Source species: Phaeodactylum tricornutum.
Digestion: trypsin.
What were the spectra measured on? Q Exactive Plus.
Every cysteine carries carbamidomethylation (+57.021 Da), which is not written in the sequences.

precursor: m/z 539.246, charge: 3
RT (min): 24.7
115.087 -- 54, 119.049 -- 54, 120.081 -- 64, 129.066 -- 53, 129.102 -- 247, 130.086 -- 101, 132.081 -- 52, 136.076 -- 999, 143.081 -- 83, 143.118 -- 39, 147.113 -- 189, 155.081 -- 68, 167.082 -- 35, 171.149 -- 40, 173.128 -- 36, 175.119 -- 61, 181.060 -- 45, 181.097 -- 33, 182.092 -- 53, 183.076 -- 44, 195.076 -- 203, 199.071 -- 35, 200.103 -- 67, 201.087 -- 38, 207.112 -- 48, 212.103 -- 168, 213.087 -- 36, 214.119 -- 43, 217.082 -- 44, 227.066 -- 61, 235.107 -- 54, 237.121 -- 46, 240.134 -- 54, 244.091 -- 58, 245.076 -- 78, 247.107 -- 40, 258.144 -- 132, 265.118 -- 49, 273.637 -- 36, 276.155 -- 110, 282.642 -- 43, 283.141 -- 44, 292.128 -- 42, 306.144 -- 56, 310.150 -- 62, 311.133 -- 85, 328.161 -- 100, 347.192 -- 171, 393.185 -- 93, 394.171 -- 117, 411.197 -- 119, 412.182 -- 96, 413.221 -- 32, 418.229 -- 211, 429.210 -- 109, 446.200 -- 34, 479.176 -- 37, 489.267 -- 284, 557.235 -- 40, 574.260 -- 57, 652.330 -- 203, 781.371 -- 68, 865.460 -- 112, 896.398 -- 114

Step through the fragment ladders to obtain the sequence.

Precursor neutral mass is 1614.716 Da (m/z 539.246, charge state 3+).

Starting from water plus a proton (19.018), the y series reads from the C-terminus:
y1 147.113: +128.095 = K
y2 276.155: +129.042 = E
y3 347.192: +71.037 = A
y4 418.229: +71.037 = A
y5 489.267: +71.038 = A
y6 652.330: +163.063 = Y
y7 781.371: +129.041 = E
y8 896.398: +115.027 = D
From the last y ion to the intact peptide (MH+): 719.33 = an open gap

Here is the b series, read from the N-terminus and starting from a proton (1.007):
b2 200.103: +199.096 = a gap, perhaps A + Q
b3 328.161: +128.058 = Q
b4 429.210: +101.049 = T

The complement of y 896.398 lies 291.12 from b 429.210: a gap, perhaps Q + Y

These steps get as far as [gap 199.096]QT[gap 291.12]DEYAAAEK, leaving the gaps open.

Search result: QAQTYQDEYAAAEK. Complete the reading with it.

- QA: calculated 199.096, observed 199.096
- YQ: calculated 291.122, observed 291.12
Whole peptide: calculated 1614.716 Da, measured 1614.716.

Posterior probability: 99%
What each peak is: Imm-Y at 136.076; y5 at 489.267; y1-H2O at 129.102; y4 at 418.229; y6 at 652.330; y1 at 147.113; y3 at 347.192; y2-H2O at 258.144; b4-H2O at 411.197; y8 at 896.398; y2 at 276.155; b4 at 429.210; y1-NH3 at 130.086; b3 at 328.161; b4-NH3 at 412.182; b3-NH3 at 311.133; internal AA at 143.081; internal DE at 245.076; y7 at 781.371; b2 at 200.103; b3-H2O at 310.150; internal DE-H2O at 227.066; internal QD at 244.091; b5-H2O at 574.260; internal YAA at 306.144; internal AA-CO at 115.087; internal YA at 235.107; b2-H2O at 182.092; internal TY at 265.118; internal YA-CO at 207.112; internal TY-CO at 237.121; internal DE-CO at 217.082; b2-NH3 at 183.076; internal AAA at 214.119; internal YQ at 292.128; internal TY-H2O at 247.107; internal AE at 201.087; internal DEYA at 479.176